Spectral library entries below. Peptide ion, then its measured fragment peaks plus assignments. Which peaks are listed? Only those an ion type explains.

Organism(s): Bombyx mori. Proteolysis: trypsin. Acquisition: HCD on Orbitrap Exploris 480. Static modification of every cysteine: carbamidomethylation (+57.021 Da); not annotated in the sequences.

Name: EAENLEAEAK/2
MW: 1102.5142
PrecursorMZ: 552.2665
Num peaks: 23
129.10 100 y1-H2O+
130.09 33 y1-NH3+
147.11 73 y1+
173.09 82 a2+
183.08 54 b2-H2O+
200.14 18 y2-H2O+
201.09 40 b2+
201.12 13 y2-NH3+
202.09 9 b2+ iso1
218.15 58 y2+
312.12 22 b3-H2O+
329.18 22 y3-H2O+
330.13 13 b3+
347.19 14 y3+
418.23 76 y4+
426.16 18 b4-H2O+
529.26 31 y5-H2O+
539.25 19 b5-H2O+
547.27 56 y5+
660.36 31 y6+
774.40 44 y7+
885.43 15 y8-H2O+
903.44 28 y8+
Conf.: high, 99%

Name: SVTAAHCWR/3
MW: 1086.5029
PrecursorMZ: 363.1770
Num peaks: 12
157.11 5 y1-H2O+
158.09 8 y1-NH3+
159.11 73 a2+
175.12 100 y1+
187.11 6 b2+
329.65 29 y4++
365.17 6 y5++
400.68 4 y6++
451.21 8 y7++
521.23 25 y3+
658.28 16 y4+
729.32 16 y5+
Conf.: high, 99%